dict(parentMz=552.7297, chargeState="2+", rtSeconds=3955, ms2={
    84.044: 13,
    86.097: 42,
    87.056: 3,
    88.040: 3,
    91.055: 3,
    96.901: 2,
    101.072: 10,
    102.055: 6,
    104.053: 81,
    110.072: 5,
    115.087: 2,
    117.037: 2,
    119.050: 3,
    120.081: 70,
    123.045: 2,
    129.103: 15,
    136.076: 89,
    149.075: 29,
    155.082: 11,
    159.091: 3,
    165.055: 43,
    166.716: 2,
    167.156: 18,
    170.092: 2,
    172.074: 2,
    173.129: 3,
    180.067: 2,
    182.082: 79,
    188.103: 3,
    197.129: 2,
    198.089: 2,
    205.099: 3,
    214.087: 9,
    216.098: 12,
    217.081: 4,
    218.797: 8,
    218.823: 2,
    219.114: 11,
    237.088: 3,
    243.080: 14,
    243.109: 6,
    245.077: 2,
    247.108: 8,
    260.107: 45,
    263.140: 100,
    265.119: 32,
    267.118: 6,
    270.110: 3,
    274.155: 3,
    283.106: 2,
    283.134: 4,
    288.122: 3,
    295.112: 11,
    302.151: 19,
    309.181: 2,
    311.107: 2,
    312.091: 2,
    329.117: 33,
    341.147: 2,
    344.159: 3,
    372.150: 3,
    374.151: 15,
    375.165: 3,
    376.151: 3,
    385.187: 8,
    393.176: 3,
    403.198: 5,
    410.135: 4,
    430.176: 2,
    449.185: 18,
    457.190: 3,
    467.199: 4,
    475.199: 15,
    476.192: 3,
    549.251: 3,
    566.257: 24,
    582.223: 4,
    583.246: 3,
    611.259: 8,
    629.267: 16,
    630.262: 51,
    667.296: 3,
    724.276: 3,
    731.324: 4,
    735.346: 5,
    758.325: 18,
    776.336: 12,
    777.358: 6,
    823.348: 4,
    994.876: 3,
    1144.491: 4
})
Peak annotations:
182.082 → y1 +Y
329.117 → y2 +M[Oxidation]
630.262 → y5 +PGF
260.107 → b2 +MQ
374.151 → b3 +N
475.199 → b4 +T
629.267 → b6 +PG
776.336 → b7 +F
265.119 → y2-CH4SO
311.107 → y2-H2O
243.080 → b2-NH3
457.190 → b4-H2O
611.259 → b6-H2O
758.325 → b7-H2O
155.082 → int(PG)
188.103 → int(NT-CO)
198.089 → int(NT-H2O)
205.099 → int(GF)
216.098 → int(NT)
243.109 → int(QN)
267.118 → int(FM[Oxidation]-CO)
295.112 → int(FM[Oxidation])
302.151 → int(PGF)
344.159 → int(QNT)
403.198 → int(TPGF)
449.185 → int(PGFM[Oxidation])
84.044 → Q-NH3 immonium
87.056 → N immonium
101.072 → Q immonium
104.053 → M immonium
120.081 → F immonium
136.076 → Y immonium
Best hit: MQNTPGFM[Oxidation]Y, 0.99
Mods: oxidation on M8
Elemental formula: C48H69N11O15S2
Explained intensity: 61%
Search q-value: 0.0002
Precursor neutral mass: 1103.445 Da
Order not shown by the fragments: M1-Q2, P5-G6

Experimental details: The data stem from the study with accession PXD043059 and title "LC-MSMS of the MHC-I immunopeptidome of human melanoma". Sample organism: Homo sapiens. Sample details: extract: MHC class I immunoprecipitated peptides. Proteolytic digestion was not part of the sample preparation. Data were collected on orbitrap.